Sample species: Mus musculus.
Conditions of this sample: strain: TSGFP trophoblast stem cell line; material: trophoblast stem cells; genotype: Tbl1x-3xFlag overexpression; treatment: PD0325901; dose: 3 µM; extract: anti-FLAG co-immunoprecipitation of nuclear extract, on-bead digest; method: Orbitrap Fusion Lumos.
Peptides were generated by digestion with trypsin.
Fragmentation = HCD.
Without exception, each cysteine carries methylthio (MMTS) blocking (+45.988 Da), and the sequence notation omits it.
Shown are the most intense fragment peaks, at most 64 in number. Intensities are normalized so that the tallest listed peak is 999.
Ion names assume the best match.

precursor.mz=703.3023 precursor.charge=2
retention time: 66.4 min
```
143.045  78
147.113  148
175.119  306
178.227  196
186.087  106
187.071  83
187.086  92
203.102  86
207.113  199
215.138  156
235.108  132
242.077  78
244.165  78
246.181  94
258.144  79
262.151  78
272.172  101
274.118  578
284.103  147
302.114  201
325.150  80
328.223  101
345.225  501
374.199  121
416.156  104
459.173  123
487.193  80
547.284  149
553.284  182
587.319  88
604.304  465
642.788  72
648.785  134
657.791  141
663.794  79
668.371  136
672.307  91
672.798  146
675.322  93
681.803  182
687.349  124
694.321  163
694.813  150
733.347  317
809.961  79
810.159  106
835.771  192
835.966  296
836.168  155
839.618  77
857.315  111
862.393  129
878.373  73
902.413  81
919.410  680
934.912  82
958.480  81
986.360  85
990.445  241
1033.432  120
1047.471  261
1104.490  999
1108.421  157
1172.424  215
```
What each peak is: 1104.490: y12+; 919.410: y9+; 274.118: a2+; 604.304: y6+; 733.347: y7+; 175.119: y1+; 1047.471: y11+; 990.445: y10+; 302.114: b2+; 547.284: y5+; 284.103: b2-H2O+; 862.393: y8+; 186.087: int GGA; 416.156: b4+; 187.071: int GE; 487.193: b5+; 262.151: y2+
ID: DWGGAGEEGPSTSR - 0.99
Chemical formula: C57H84N18O24 | Intensity explained: 45% | Backbone bonds with an ion: 10 of 13 | Species: Mus musculus | Measured neutral mass: 1404.590 Da | Stretches of unproven order: D1-W2, P10-T12